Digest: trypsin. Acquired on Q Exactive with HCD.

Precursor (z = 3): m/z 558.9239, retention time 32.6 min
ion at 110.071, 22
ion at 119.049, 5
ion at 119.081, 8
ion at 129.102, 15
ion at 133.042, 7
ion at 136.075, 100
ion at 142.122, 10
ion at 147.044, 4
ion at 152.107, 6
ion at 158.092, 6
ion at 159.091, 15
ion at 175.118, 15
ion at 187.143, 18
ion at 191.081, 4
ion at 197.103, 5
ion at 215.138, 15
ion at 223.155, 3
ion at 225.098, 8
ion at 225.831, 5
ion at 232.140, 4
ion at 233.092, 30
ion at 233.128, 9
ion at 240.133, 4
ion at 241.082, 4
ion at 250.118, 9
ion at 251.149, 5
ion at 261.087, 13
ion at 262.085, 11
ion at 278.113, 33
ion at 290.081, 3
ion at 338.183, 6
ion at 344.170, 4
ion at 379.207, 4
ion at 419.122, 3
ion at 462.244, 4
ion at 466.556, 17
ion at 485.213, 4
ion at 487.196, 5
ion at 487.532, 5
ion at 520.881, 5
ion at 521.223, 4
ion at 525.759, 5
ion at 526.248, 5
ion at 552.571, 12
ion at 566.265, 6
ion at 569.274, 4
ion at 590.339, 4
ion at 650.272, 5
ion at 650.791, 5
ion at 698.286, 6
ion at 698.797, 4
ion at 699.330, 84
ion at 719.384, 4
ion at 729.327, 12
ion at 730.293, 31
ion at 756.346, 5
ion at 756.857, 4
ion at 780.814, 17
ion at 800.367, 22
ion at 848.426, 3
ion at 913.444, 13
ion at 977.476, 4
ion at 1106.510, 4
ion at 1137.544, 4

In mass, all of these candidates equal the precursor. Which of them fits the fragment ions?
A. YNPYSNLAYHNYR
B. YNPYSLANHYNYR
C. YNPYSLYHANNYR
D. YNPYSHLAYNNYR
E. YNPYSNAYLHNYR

Answer: D (YNPYSHLAYNNYR). Matched ions (b and y): 8 for A, 8 for B, 9 for C, 12 for D and 8 for E.

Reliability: 99%
Annotation:
mz,ion
175.12,y1
338.18,y2
566.27,y4
729.33,y5
800.37,y6
913.44,y7
525.76,y8 2+
1137.54,y9
569.27,y9 2+
699.33,y11 2+
466.56,y11 3+
756.35,y12 2+
278.11,b2
158.09,y1-NH3
261.09,b2-NH3
250.12,a2
197.10,internal SH-CO
223.16,internal HL-CO
225.10,internal SH
251.15,internal HL
485.21,internal PYSH
110.07,imm(H)
136.08,imm(Y)